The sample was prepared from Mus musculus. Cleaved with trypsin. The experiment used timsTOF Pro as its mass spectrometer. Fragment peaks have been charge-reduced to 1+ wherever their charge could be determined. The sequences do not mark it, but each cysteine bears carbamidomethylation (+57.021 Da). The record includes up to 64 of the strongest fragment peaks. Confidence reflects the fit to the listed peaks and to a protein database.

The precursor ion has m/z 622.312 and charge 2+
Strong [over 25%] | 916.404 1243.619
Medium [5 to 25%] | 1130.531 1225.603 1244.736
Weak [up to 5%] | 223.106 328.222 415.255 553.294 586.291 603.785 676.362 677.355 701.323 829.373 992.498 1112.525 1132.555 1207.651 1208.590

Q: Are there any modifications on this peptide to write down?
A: Yes. Mods: hydroxyisobutyrylation on K2.

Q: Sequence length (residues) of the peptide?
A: Residues: 9.

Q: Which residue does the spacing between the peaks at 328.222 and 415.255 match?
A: The interval measures 87.033 and matches serine (S), residue mass 87.032.

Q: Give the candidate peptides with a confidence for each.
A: {"IK(+86.04)SQDFYEK": "90%"}

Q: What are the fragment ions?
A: b2 = 328.22, b3 = 415.26, y4 = 586.29, y5 = 701.32, y6 = 829.37, y7 = 916.40, y8-H2O = 1112.53, y8 = 1130.53, precursor = 1243.62

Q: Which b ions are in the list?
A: b2 and b3.

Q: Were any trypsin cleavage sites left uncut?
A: The peptide contains none.